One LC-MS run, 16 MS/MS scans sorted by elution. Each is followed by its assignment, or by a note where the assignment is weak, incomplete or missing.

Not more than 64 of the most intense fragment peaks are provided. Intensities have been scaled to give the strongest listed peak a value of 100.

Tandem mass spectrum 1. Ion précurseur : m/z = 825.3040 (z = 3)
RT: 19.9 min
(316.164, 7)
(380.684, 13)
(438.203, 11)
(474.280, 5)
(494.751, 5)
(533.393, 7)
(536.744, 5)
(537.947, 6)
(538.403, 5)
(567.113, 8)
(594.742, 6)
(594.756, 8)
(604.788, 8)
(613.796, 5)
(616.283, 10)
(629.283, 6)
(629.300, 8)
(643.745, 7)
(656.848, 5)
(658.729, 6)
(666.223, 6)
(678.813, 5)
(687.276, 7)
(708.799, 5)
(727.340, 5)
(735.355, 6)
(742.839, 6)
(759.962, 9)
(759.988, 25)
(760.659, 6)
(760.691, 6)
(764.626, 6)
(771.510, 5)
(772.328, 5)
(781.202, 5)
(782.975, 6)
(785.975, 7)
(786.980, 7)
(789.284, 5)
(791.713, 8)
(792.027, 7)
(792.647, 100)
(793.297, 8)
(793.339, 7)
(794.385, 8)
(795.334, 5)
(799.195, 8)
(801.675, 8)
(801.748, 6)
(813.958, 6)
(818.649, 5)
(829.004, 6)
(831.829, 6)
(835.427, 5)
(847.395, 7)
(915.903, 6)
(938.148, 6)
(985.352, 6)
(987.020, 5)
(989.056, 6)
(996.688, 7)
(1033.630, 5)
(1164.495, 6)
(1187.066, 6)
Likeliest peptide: RIAC[Carbamidomethyl]DEEFS[Phospho]DS[Phospho]EDEGEGGRR
Certainty: very likely
Backbone bonds with an ion: 5 of 19 | Order taken from the database: R1-D5, E6-S9, D10-E12, G15-R20
Matched peaks: y6 2+ = 316.164, y7 2+ +E = 380.684, y8 2+ +D = 438.203, y11 2+ +DS[Phospho]E = 643.745, b5 = 616.283, y11-H3PO4 2+ = 594.742, p-H3PO4 3+ = 792.647

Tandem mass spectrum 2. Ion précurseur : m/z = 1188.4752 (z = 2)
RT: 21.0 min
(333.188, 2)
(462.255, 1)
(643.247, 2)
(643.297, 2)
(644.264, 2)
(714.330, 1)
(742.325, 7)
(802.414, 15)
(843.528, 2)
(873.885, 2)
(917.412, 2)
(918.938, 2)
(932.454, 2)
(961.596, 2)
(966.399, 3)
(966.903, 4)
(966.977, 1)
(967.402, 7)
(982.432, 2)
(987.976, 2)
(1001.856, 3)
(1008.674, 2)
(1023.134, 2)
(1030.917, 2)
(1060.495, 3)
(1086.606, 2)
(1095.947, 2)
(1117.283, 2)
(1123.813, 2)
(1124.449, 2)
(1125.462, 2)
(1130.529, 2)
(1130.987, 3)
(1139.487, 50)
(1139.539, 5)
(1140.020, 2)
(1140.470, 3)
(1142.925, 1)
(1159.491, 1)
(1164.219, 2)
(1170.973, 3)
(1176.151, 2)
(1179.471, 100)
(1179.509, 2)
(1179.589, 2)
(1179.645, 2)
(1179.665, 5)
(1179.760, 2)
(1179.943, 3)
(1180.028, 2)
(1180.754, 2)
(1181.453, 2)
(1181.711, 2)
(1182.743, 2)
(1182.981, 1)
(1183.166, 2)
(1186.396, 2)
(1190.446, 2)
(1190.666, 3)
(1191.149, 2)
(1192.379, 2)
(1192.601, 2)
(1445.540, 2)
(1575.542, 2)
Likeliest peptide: EGEEPTVYS[Phospho]DEEEPKDESAR
Certainty: likely
Other candidates: EGEEPTVY[Phospho]SDEEEPKDESAR, long shot
The doubt is over which residue is modified.
Matched peaks, assuming the first: y3 +SAR = 333.188, y7 = 802.414, y9 +EE = 1060.495, y16 2+ = 966.399, y17 2+ +E = 1030.917, b7 = 742.325, y11-NH3 2+ = 644.264, y16-H3PO4 2+ = 917.412, a7 = 714.330, p-H3PO4 2+ = 1139.487, p-H2O 2+ = 1179.471, y16 2+ M+1 = 966.903, y16 2+ M+2 = 967.402

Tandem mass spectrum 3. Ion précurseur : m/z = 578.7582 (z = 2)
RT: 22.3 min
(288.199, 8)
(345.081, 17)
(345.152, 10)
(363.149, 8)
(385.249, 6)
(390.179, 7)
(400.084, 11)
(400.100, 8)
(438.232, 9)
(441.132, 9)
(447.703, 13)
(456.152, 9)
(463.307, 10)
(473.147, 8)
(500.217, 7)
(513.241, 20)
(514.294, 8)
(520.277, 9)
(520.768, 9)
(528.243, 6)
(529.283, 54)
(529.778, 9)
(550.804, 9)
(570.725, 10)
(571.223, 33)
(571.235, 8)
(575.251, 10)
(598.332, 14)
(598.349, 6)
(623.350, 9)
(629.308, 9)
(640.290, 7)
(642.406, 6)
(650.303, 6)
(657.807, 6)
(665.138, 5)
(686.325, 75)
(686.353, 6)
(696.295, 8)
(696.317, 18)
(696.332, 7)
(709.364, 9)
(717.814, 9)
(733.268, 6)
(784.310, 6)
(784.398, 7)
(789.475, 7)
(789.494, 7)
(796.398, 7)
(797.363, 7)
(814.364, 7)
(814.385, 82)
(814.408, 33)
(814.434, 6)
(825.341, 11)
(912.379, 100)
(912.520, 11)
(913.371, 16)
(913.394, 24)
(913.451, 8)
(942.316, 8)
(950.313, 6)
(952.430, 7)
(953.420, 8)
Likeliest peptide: MISEGSS[Phospho]PIR
Certainty: likely
Other candidates: MISEGS[Phospho]SPIR, long shot
The doubt is over which residue is modified.
Matched peaks, assuming the first: y2 +IR = 288.199, y3 +P = 385.249, y6 +GSS[Phospho] = 696.317, y7 +E = 825.341, y8 +S = 912.379, y9 2+ +I = 513.241, y6-H3PO4 = 598.332, y8-H3PO4 = 814.408, b5-H2O = 500.217, p-H3PO4 2+ = 529.778

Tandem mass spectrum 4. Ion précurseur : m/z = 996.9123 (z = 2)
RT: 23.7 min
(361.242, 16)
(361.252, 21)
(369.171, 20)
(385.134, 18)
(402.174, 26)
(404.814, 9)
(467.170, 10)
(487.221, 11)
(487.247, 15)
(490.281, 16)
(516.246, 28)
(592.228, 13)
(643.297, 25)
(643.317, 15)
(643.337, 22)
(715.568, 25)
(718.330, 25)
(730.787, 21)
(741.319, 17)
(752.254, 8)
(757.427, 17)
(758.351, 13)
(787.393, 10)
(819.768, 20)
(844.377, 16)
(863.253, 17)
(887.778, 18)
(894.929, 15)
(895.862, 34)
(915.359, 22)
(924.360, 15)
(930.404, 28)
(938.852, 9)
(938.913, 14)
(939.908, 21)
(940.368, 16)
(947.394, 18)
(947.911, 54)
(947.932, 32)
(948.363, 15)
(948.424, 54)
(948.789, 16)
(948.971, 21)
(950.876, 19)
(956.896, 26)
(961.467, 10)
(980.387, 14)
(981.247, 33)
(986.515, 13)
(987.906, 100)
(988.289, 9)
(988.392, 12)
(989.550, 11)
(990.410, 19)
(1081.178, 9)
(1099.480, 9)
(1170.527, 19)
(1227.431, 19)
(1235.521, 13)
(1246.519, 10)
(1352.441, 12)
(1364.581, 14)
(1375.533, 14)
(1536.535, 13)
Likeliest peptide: NATDLQNSSM[Oxidation]S[Phospho]EEELTK
Certainty: likely
Other candidates: NATDLQNSS[Phospho]M[Oxidation]SEEELTK, long shot; NATDLQNS[Phospho]SM[Oxidation]SEEELTK, long shot
The doubt is over which residue is modified.
Matched peaks, assuming the first: y3 +LTK = 361.242, y4 +E = 490.281, y7 +S[Phospho]EE = 915.359, b6 = 643.297, b8 +NS = 844.377, b4-NH3 = 385.134, b11-H2O = 1227.431, p-H3PO4 2+ = 947.911, p-NH3 2+ = 988.392

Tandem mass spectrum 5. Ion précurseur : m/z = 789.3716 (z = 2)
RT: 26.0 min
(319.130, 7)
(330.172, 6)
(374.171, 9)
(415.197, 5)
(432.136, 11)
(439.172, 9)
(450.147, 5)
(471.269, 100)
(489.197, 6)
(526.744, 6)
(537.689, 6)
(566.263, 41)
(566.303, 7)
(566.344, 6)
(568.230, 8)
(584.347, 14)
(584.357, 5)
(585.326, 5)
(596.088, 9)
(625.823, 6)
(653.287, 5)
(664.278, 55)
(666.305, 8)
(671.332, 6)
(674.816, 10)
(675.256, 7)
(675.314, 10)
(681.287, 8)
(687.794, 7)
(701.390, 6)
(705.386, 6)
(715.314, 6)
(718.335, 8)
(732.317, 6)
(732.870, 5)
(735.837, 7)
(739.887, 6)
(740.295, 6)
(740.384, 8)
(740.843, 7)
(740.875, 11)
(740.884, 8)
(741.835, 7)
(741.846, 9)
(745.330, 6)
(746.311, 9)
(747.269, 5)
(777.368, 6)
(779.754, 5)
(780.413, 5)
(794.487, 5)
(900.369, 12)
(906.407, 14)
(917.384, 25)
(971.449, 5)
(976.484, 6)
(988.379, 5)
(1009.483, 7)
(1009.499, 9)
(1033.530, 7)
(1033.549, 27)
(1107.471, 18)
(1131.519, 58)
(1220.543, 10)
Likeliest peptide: AASQGSDS[Phospho]PLLPAQR
Certainty: very likely
Other candidates: AASQGS[Phospho]DSPLLPAQR, long shot
The doubt is over which residue is modified.
Backbone bonds with an ion: 7 of 14 | Order taken from the database: S6-S8, P9-L10, P12-R15
Matched peaks, assuming the first: y4 = 471.269, y5 +L = 584.347, y7 +PL = 794.487, y11 = 1220.543, y12 2+ +Q = 674.816, y13 2+ +S = 718.335, b5 = 415.197, b11 = 1107.471, y12-H3PO4 2+ = 625.823, y12-NH3 2+ = 666.305, y14-NH3 2+ = 745.330, b11-H3PO4 = 1009.499, p-H3PO4 2+ = 740.384, y12 2+ M+1 = 675.314, p-H3PO4 2+ M+1 = 740.884

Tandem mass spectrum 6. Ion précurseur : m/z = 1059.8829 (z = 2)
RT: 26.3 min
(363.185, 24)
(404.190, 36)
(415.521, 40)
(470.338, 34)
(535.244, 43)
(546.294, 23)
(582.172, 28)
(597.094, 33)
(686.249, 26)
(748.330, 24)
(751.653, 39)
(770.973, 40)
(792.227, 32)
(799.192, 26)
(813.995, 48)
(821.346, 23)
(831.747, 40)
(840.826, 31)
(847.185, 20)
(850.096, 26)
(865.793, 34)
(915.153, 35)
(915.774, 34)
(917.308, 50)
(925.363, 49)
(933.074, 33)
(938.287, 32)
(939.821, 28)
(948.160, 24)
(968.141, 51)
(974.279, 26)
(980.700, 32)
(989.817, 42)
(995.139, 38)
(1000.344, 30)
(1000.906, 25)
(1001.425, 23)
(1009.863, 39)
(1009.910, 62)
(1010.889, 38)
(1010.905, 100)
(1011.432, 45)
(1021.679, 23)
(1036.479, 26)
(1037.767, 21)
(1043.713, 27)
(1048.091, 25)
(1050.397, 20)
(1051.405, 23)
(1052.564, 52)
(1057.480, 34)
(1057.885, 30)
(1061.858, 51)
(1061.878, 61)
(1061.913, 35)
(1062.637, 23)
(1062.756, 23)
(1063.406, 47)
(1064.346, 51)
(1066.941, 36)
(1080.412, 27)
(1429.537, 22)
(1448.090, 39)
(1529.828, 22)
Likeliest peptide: NNWS[Phospho]FDHEEESEGDTDK
Certainty: toss-up
Matched peaks: y3 +TDK = 363.185, y5 +GD = 535.244, b4 = 582.172, p-H3PO4 2+ = 1010.889

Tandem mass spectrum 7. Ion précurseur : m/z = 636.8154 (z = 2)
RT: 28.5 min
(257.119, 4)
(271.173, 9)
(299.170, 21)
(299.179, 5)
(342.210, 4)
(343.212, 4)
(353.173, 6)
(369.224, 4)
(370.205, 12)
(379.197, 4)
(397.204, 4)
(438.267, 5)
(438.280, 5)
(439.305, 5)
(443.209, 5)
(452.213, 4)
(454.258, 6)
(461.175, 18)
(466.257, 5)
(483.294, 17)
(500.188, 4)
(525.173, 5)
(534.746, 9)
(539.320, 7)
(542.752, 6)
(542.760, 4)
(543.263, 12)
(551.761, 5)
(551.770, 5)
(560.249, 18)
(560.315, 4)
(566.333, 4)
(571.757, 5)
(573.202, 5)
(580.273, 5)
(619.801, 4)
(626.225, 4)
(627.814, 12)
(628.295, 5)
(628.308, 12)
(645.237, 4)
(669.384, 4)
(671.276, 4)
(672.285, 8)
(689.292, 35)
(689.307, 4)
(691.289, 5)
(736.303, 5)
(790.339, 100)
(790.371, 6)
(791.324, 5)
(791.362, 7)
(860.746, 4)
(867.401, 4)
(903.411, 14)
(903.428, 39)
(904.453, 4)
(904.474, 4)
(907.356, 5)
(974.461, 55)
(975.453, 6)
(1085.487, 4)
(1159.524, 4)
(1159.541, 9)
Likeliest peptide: LGQALTEVY[Phospho]AK
Certainty: near certain
Backbone bonds with an ion: 8 of 10 | Order taken from the database: Y9-K11
Matched peaks: y3 +Y[Phospho]AK = 461.175, y4 +V = 560.249, y5 +E = 689.292, y6 +T = 790.339, y7 +L = 903.428, y7 2+ = 452.213, y8 +A = 974.461, y9 2+ +Q = 551.761, y10 +G = 1159.541, y10 2+ = 580.273, b3 +LGQ = 299.170, b4 +A = 370.205, b5 +L = 483.294, y5-H2O = 671.276, y7-H2O 2+ = 443.209, y9-NH3 = 1085.487, y9-H2O 2+ = 542.760, y10-NH3 2+ = 571.757, b5-NH3 = 466.257, b6-H2O = 566.333, a3 = 271.173, p-H2O 2+ = 627.814, p-NH3 2+ = 628.308

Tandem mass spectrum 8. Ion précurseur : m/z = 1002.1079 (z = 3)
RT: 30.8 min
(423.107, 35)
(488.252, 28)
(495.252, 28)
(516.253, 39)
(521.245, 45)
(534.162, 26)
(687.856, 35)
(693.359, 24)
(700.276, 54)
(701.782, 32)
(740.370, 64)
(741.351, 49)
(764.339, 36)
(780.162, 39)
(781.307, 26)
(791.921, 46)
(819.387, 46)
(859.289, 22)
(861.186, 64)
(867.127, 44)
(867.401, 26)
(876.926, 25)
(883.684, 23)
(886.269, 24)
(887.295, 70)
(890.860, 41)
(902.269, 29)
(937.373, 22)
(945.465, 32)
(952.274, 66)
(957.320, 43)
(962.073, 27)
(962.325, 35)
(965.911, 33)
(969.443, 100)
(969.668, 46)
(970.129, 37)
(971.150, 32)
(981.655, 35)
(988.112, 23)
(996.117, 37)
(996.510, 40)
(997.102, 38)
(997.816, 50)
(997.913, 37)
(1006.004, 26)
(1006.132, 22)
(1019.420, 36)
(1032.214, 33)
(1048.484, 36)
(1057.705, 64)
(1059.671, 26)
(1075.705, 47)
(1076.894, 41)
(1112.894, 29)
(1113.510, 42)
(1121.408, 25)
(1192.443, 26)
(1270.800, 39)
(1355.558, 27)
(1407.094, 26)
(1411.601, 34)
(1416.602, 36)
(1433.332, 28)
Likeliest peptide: ALDSNS[Phospho]LENDDLSAPGREPGHFNPESR
Certainty: long shot
Other candidates: ALDS[Phospho]NSLENDDLSAPGREPGHFNPESR, long shot
The doubt is over which residue is modified.
Matched peaks, assuming the first: y4 = 488.252, y13 2+ = 740.370, y15 2+ +SA = 819.387, b7 = 781.307, b10-H2O = 1121.408, b26-NH3 2+ = 1407.094, p-H3PO4 3+ = 969.443, p-H2O 3+ = 996.117

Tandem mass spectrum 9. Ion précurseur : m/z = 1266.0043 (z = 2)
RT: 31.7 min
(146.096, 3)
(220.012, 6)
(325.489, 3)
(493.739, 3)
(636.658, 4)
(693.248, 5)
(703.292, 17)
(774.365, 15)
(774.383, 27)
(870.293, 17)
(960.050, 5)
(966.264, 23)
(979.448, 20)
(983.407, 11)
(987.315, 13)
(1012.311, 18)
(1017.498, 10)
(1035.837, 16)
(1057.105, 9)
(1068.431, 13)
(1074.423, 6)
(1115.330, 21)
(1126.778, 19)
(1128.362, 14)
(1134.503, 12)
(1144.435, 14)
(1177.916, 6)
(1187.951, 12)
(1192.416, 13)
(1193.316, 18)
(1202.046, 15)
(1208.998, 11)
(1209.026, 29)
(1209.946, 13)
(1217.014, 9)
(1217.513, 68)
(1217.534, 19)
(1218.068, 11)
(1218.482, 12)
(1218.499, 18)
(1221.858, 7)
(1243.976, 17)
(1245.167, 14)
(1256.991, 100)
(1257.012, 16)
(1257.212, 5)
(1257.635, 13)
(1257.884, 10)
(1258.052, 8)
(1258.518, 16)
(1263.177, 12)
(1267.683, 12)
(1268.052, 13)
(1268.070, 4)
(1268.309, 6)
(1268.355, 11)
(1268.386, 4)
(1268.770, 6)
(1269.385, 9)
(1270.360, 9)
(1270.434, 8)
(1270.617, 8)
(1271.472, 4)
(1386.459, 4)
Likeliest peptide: EKEDNSS[Phospho]EEEEEIEPFPEER
Certainty: likely
Other candidates: EKEDNS[Phospho]SEEEEEIEPFPEER, long shot
The doubt is over which residue is modified.
Matched peaks, assuming the first: y6 = 774.383, b6 = 703.292, b7 +S[Phospho] = 870.293, b9 +EE = 1128.362, b11 +EE = 1386.459, p-H3PO4 2+ = 1217.014, p-H2O 2+ = 1256.991

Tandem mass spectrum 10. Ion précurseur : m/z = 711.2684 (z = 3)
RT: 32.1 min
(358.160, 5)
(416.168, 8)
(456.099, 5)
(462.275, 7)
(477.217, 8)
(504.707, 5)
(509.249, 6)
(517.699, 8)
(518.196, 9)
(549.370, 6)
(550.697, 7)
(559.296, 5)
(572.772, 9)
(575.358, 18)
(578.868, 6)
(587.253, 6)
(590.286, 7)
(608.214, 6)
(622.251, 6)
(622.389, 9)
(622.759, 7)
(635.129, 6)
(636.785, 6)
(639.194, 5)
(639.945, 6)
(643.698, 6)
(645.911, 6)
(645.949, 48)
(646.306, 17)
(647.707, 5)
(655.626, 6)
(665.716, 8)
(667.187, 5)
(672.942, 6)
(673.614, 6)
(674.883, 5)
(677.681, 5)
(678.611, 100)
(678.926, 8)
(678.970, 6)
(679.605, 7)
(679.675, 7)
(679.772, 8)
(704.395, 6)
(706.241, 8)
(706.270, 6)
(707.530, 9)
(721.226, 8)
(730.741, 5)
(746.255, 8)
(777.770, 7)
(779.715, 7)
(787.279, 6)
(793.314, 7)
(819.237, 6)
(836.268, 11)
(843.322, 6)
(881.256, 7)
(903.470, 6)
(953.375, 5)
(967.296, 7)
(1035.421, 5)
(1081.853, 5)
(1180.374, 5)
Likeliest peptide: NDREYDS[Phospho]GDT[Phospho]DEIIAMK
Certainty: likely
Other candidates: NDREY[Phospho]DSGDT[Phospho]DEIIAMK, long shot; NDREY[Phospho]DS[Phospho]GDTDEIIAMK, long shot
The doubt is over which residue is modified.
Matched peaks, assuming the first: y4 = 462.275, y5 +I = 575.358, y6 +E = 704.395, b6 = 793.314, y9-H3PO4 2+ = 509.249, b9-H3PO4 2+ = 517.699, b11-H3PO4 2+ = 665.716, b14-H3PO4 2+ = 843.322, p-H3PO4 3+ = 678.611, int(DEI) = 358.160, b9-H3PO4 2+ M+1 = 518.196

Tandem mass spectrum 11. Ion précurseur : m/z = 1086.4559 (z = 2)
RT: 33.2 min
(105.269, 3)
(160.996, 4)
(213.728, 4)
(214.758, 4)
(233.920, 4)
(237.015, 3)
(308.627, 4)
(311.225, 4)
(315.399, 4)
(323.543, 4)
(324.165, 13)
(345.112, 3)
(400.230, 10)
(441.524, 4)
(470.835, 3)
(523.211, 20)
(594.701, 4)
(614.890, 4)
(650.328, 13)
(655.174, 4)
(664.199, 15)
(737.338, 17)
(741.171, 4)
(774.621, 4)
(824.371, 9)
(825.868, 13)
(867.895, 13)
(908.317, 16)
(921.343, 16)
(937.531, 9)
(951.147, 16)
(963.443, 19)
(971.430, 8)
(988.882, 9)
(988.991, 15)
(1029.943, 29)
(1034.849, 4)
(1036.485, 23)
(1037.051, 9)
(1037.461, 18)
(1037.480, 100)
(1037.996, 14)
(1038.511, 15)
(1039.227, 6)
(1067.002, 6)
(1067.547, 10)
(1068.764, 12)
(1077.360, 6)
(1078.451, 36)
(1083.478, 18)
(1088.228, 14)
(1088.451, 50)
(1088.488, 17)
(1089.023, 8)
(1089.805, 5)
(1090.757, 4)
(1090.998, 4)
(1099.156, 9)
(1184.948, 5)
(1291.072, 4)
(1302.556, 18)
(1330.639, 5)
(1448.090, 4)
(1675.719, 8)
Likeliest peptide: GGLNT[Phospho]PLHESDFSGVT[Phospho]PQR
Certainty: likely
Other candidates: GGLNTPLHES[Phospho]DFSGVT[Phospho]PQR, long shot
The doubt is over which residue is modified.
Matched peaks, assuming the first: y3 +PQR = 400.230, y6 +GVT[Phospho] = 737.338, y7 +S = 824.371, y8 +F = 971.430, y11 +ESD = 1302.556, b4-H2O = 324.165, p-H3PO4 2+ = 1037.480

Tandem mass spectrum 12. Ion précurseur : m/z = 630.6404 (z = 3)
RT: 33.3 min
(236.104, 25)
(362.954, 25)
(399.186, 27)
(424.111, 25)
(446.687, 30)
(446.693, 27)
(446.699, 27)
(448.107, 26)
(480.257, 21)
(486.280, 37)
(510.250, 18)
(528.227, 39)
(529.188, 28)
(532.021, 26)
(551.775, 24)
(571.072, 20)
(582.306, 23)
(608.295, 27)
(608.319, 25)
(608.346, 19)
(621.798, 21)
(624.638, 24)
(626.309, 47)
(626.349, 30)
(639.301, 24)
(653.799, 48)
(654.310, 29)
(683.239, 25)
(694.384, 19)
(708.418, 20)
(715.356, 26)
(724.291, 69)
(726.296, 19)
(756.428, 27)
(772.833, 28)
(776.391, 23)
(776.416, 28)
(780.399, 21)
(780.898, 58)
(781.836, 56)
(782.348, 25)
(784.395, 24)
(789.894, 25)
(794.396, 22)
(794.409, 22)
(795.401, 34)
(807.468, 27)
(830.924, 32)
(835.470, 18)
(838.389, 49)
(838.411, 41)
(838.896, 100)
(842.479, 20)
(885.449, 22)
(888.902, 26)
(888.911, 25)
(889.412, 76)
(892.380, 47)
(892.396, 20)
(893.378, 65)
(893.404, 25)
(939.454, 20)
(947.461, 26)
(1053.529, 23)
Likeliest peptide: LTIQEHLYPAPSS[Phospho]PEK
Certainty: likely
Other candidates: LTIQEHLYPAPS[Phospho]SPEK, long shot
The doubt is over which residue is modified.
Matched peaks, assuming the first: y6 = 724.291, y8 +PA = 892.380, y8 2+ = 446.693, y9 2+ +Y = 528.227, y13 2+ = 781.836, y14 2+ +I = 838.389, y15 2+ +T = 888.911, b7 = 835.470, y6-H3PO4 = 626.309, y8-H3PO4 = 794.409, y13-H2O 2+ = 772.833, a7 = 807.468, p-H2O 3+ = 624.638

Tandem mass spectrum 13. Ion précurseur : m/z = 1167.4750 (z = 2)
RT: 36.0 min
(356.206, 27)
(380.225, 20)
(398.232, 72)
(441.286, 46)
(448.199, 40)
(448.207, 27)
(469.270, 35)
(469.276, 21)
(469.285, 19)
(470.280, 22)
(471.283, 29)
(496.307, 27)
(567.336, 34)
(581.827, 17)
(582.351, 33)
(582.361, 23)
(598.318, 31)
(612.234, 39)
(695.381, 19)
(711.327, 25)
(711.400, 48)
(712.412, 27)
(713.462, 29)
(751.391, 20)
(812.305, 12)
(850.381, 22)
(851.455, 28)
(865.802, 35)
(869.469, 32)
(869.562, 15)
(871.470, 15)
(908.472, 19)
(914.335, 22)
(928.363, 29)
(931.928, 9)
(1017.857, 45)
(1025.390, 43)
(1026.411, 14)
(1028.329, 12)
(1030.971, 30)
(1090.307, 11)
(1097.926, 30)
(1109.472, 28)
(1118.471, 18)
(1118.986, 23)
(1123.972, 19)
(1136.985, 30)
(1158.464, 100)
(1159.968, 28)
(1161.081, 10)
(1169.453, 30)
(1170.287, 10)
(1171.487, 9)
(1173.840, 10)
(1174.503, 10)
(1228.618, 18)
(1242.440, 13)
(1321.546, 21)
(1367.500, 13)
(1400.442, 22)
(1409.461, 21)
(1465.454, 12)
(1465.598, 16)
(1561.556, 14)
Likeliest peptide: NGILAIEGTGSDVDDDM[Oxidation]S[Phospho]GDEK
Certainty: likely
Other candidates: NGILAIEGTGS[Phospho]DVDDDM[Oxidation]SGDEK, long shot
The doubt is over which residue is modified.
Matched peaks, assuming the first: y4 = 448.207, y13 = 1465.454, y19 2+ = 1025.390, b5 = 469.276, b6 +I = 582.361, b7 +E = 711.400, b9 +GT = 869.469, y9-NH3 = 1090.307, y13-H3PO4 = 1367.500, b4-H2O = 380.225, b8-NH3 = 751.391, b9-H2O = 851.455, b10-H2O = 908.472, p-H3PO4 2+ = 1118.471, p-H2O 2+ = 1158.464

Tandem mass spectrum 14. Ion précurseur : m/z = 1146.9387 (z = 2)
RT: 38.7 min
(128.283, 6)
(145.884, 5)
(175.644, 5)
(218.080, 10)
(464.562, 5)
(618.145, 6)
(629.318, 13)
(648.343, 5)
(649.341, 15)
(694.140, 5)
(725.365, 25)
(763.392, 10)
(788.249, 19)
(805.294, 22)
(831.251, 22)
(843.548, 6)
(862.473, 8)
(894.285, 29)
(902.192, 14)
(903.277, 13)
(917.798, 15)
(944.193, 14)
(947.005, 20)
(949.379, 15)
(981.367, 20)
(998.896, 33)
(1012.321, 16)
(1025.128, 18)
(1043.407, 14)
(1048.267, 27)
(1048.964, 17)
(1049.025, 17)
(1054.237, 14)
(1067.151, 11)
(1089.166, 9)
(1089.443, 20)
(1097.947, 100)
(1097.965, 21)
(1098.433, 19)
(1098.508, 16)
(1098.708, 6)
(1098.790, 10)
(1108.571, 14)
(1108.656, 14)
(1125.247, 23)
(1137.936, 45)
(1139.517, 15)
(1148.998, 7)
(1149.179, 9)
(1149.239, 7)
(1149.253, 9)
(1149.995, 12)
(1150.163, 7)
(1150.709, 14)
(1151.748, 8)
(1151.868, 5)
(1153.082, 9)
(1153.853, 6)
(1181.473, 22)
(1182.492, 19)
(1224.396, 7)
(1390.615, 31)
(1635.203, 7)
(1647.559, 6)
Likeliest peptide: TPLSFTNPLHS[Phospho]DDSDS[Phospho]DER
Certainty: toss-up
Other candidates: TPLSFTNPLHS[Phospho]DDS[Phospho]DSDER, long shot
The doubt is over which residue is modified.
Matched peaks, assuming the first: y6 = 788.249, y7 +D = 903.277, b10 = 1108.571, b12 +S[Phospho]D = 1390.615, y7-H3PO4 = 805.294, y10-H3PO4 = 1224.396, y17-H3PO4 2+ = 998.896, b6-H2O = 629.318, p-H3PO4 2+ = 1097.947, p-H2O 2+ = 1137.936

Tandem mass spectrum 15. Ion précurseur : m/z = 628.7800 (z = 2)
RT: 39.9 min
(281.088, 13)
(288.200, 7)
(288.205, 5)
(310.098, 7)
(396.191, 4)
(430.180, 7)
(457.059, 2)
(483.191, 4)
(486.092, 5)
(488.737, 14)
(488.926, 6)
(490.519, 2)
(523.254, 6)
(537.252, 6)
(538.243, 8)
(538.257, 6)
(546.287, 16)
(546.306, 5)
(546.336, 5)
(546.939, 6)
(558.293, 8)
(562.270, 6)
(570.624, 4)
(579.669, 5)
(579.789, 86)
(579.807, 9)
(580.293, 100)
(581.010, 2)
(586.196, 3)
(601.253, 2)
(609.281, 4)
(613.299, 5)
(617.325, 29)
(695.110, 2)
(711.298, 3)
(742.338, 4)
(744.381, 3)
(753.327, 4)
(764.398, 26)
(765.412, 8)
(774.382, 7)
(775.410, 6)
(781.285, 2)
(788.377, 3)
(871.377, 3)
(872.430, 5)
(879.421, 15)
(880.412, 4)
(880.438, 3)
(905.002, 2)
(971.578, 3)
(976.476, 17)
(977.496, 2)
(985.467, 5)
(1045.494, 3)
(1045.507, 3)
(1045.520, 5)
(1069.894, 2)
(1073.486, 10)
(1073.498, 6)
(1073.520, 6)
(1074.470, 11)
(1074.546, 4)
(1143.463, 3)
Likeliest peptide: LS[Phospho]PDFAEELR
Certainty: near certain
Backbone bonds with an ion: 7 of 9 | Order taken from the database: L9-R10
Matched peaks: y2 +LR = 288.205, y4 +EE = 546.287, y5 +A = 617.325, y6 +F = 764.398, y7 +D = 879.421, y8 +P = 976.476, y8 2+ = 488.737, y9 +S[Phospho] = 1143.463, b2 +LS[Phospho] = 281.088, y9-H3PO4 = 1045.494, y9-H3PO4 2+ = 523.254, b6-H3PO4 = 613.299, b7-H3PO4 = 742.338, b8-H3PO4 = 871.377, p-H3PO4 2+ = 579.789, p-H3PO4 2+ M+1 = 580.293

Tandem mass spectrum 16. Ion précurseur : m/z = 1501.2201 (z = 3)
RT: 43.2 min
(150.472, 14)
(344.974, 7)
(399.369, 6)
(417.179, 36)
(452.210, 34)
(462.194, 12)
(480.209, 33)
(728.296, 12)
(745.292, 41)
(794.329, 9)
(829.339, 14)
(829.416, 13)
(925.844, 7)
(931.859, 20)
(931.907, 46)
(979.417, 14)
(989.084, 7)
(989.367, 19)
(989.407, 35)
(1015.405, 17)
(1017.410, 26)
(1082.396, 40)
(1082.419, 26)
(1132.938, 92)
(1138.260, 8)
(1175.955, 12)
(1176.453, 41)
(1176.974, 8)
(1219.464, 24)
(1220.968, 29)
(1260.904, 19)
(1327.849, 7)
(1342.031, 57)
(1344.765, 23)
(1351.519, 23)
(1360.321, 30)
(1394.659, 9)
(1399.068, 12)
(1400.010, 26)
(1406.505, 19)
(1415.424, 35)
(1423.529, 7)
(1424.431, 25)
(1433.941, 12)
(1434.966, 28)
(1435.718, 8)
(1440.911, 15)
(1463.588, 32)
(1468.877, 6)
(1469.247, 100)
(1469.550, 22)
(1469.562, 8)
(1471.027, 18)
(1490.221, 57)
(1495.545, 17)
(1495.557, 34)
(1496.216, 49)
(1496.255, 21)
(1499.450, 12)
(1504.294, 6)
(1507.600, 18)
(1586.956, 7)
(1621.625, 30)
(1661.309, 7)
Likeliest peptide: TQSYPTDWS[Phospho]DDESNNPFSSTDANGDSNPFDDDATS[Phospho]GTEVR
Certainty: long shot
Other candidates: TQSYPTDWS[Phospho]DDESNNPFSSTDANGDSNPFDDDATSGT[Phospho]EVR, long shot; TQSYPTDWSDDES[Phospho]NNPFSSTDANGDSNPFDDDATS[Phospho]GTEVR, long shot; TQSYPTDWSDDES[Phospho]NNPFSSTDANGDSNPFDDDATSGT[Phospho]EVR, long shot
The doubt is over which residue is modified.
Matched peaks, assuming the first: y6 = 728.296, y7 +T = 829.339, y9 +DA = 1015.405, y13 2+ = 745.292, y17 2+ = 931.859, y22 2+ = 1175.955, y23 2+ +S = 1219.464, b4 = 480.209, b8 = 979.417, b4-H2O = 462.194, a4 = 452.210, p-NH3 3+ = 1495.557

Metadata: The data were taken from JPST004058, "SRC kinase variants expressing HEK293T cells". This one is from Homo sapiens. Recorded for this sample: strain: HEK293T; material: cell lysate; extract: TiO2 phosphopeptide enrichment. Digest: trypsin.